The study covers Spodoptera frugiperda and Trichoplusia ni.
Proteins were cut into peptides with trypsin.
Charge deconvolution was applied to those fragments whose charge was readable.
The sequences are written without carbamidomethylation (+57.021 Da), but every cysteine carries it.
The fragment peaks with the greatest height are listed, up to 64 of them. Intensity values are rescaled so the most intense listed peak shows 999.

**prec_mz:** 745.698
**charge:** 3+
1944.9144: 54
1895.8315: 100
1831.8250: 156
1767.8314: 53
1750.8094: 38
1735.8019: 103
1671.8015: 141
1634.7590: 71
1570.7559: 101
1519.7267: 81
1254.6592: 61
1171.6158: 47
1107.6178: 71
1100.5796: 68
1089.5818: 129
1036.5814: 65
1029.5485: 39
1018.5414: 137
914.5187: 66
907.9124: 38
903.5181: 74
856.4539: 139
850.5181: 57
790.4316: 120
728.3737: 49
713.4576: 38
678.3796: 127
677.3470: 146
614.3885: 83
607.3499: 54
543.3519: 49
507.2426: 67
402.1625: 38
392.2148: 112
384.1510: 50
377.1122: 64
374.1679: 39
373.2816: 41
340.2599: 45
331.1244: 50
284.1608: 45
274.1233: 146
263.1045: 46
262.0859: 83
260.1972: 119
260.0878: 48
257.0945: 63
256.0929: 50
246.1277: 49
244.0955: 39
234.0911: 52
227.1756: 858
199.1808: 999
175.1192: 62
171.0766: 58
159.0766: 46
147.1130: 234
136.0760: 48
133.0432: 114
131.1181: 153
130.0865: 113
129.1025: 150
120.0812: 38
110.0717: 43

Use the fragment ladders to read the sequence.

The precursor has m/z 745.698 and charge 3+, which gives a neutral mass of 2234.072 Da.

Start at 19.018 (water plus a proton) and follow the y series from the C-terminus:
y1 147.1130: +128.0952 = K
y2 260.1972: +113.0842 = L/I
y3 373.2816: +113.0844 = L/I
y5 607.3499: +234.0683 = maybe M(+15.99) + S; order not shown
y ion 914.5187: +307.1688 = an unassigned stretch
y ion 1029.5485: +115.0298 = D
y ion 1100.5796: +71.0311 = A
y ion 1171.6158: +71.0362 = A
y ion 1519.7267: +348.1109 = an unassigned stretch
y ion 1634.7590: +115.0323 = D
y ion 1735.8019: +101.0429 = T
y ion 1895.8315: +160.0296 = C(+57.02)
What is left from the last y ion to MH+: 339.25 = an unassigned stretch

b ions, from the N-terminus, starting at a proton (1.007):
b2 227.1756: +226.1683 = a mass that would fit L/I + L/I
b3 340.2599: +113.0843 = L/I

That gives (226.1683 Da)LCTD(348.1109 Da)AAD(307.1688 Da)(234.0683 Da)LLK; these steps do not settle the rest. Any L could be I.

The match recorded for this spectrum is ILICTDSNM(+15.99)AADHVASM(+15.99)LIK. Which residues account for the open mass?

Gap 226.1683 -> IL (226.168)
Gap 348.1109 -> SNM(+15.99) (348.110)
Gap 307.1688 -> HVA (307.164)
Gap 234.0683 -> SM(+15.99) (234.067)
The whole peptide comes to 2234.075 Da, against 2234.072 measured.

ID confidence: almost certain
Annotation: 110.07 is immonium H, 129.10 is y1-H2O, 130.09 is y1-NH3, 133.04 is immonium C(cam), 147.11 is y1, 159.08 is internal AS, 199.18 is a2, 227.18 is b2, 234.09 is internal CT-CO, 246.13 is internal IC-CO, 260.20 is y2, 262.09 is internal CT, 274.12 is internal IC, 340.26 is b3, 373.28 is y3, 377.11 is internal CTD, 543.35 is y5-CH4SO, 607.35 is y5, 614.39 is y6-CH4SO, 713.46 is y7-CH4SO, 850.52 is y8-CH4SO, 914.52 is y8, 1029.55 is y9, 1036.58 is y10-CH4SO, 1100.58 is y10, 1107.62 is y11-CH4SO, 1171.62 is y11, 1254.66 is y12-CH4SO, 1519.73 is y14, 1570.76 is y15-CH4SO, 1634.76 is y15, 1671.80 is y16-CH4SO, 1735.80 is y16, 1831.83 is y17-CH4SO, 1895.83 is y17, 1944.91 is y18-CH4SO